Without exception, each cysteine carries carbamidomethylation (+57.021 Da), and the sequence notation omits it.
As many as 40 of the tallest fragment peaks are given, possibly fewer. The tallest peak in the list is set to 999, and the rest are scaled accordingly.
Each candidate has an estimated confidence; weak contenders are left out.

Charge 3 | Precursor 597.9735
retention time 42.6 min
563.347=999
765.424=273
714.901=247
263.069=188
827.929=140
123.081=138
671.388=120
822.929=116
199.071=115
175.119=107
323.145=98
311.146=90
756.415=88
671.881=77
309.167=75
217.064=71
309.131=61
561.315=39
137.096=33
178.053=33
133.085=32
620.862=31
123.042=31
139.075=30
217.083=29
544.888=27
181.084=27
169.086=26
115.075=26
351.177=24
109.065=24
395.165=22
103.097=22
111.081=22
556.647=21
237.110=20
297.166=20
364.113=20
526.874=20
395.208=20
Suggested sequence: M[+15.9949]DTSTDPVRVLSWLR
Chance of being right: 99%
PTMs: oxidation on M1; Molecular formula: C77H126N22O25S; Precursor error: +0.1 ppm; Matched intensity: 66%; Backbone bonds with an ion: 8 of 14; Protein's organism: Homo sapiens
Peak annotations:
mz,ion
563.347,y9++
765.424,y13++
714.901,y12++
263.069,b2
671.388,y11++
822.929,y14++
199.071,b2-CH4SO
175.119,y1
756.415,y13-H2O++
561.315,y4
620.862,y10++
217.083,internal DT
364.113,b3

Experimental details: Sample: Homo sapiens. Part of the Human Proteome Project chromosome-centric effort to find missing proteins in ejaculated human spermatozoa. Sperm proteins were fractionated and analysed by shotgun LC-MS/MS, with candidate missing proteins validated by targeted LC-SRM and antibody-based methods. Sample details: material: ejaculated spermatozoa. Cleaved with trypsin. The technique used to fragment the peptides was HCD.